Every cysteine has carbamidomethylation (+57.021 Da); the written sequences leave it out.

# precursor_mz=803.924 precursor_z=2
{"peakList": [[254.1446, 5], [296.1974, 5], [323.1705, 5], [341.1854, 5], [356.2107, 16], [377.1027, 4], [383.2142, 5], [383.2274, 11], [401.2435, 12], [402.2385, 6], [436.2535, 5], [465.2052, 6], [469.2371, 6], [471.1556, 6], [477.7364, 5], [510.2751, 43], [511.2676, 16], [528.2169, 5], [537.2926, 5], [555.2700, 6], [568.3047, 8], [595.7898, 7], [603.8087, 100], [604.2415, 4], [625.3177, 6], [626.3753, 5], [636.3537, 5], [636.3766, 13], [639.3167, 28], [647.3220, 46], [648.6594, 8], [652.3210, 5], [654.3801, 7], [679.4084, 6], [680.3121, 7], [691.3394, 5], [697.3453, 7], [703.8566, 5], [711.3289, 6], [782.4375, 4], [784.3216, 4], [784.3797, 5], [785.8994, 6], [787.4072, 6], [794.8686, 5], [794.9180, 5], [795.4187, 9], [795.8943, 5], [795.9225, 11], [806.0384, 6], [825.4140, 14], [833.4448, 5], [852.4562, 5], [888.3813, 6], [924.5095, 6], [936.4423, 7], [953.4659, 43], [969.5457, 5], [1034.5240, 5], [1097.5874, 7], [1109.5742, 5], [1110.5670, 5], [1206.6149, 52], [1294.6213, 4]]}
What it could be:
#1 VTISPGVQSVEPTHR - firm
PTMs: none; Molecular formula: C69H115N21O23; Calculated mass: 1605.8475 Da; Explained intensity: 67%; Backbone bonds with an ion: 8 of 14
Peak identities: 510.28 y4, 639.32 y5 +E, 825.41 y7 +SV, 953.47 y8 +Q, 1109.57 y10 +GV, 1206.61 y11 +P, 603.81 y11++, 647.32 y12++ +S, 703.86 y13++ +I, 401.24 b4, 654.38 b7 +PGV, 782.44 b8 +Q, 1097.59 b11 +SVE, 936.44 y8-NH3, 1034.52 y9-H2O, 296.20 b3-H2O, 383.23 b4-H2O, 537.29 b6-H2O, 636.38 b7-H2O, 852.46 b9-NH3, 794.92 prec-H2O++, 795.42 prec-NH3++, 465.21 internal EPTH, 469.24 internal PGVQS, 568.30 internal PGVQSV, 795.92 prec-NH3++ isotope

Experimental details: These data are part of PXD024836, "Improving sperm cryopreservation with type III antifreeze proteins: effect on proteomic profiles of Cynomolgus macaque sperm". Conditions of this sample: organism: Macaca fascicularis; material: sperm. Protein digestion was performed with trypsin. Measured on timsTOF Pro.